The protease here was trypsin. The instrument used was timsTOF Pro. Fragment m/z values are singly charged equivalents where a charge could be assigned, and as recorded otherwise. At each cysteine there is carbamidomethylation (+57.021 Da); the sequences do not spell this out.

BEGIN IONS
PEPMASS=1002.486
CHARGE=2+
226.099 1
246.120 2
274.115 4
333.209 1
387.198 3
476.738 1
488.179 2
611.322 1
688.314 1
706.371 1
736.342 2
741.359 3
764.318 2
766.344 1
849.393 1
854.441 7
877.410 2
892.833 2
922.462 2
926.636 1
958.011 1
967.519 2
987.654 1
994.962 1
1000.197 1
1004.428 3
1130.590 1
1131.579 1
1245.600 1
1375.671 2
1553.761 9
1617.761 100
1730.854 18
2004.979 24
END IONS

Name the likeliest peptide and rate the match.
SWLPM(ox)GADYIIMNYSVK [0.99]

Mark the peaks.
* 333.209 = y3 +SVK
* 741.359 = y6 +MNY
* 854.441 = y7 +I
* 967.519 = y8 +I
* 1130.590 = y9 +Y
* 1245.600 = y10 +D
* 1617.761 = y14
* 1730.854 = y15 +L
* 274.115 = b2 +SW
* 387.198 = b3 +L
* 688.314 = b6 +PM(ox)G
* 1553.761 = y14-CH4SO
* 246.120 = a2
* 488.179 = internal PM(ox)GAD